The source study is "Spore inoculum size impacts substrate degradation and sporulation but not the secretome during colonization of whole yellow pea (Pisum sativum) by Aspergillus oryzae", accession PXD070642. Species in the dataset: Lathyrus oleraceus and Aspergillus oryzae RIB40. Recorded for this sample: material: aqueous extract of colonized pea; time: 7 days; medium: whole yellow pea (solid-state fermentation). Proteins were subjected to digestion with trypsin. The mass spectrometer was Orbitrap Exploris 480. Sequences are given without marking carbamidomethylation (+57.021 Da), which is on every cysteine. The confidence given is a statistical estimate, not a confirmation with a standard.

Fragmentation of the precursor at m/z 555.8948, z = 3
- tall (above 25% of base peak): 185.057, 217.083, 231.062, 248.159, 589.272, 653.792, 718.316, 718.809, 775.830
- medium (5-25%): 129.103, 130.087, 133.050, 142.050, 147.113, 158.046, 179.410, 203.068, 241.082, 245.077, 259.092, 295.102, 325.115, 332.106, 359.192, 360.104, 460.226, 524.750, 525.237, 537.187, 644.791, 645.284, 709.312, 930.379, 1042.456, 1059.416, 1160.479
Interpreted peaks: 147.113 = y1 | 248.159 = y2 | 460.226 = y7++ | 524.750 = y8++ | 589.272 = y9++ | 653.792 = y10++ | 718.316 = y11++ | 775.830 = y12++ | 231.062 = b2 | 360.104 = b3 | 129.103 = y1-H2O | 130.087 = y1-NH3 | 359.192 = y3-H2O | 644.791 = y10-H2O++ | 645.284 = y10-NH3++ | 709.312 = y11-H2O++ | 203.068 = a2 | 332.106 = a3 | 217.083 = int(DE-CO) | 241.082 = int(EE-H2O) | 245.077 = int(DE) | 259.092 = int(EE)
Assignment: DDEEEEQREEETK
Chance of being right: 99%
Modifications: none | Calculated mass: 1664.6649 Da | Precursor mass error: -1.4 ppm | Intensity explained: 74% | Bonds covered: 8 of 12 | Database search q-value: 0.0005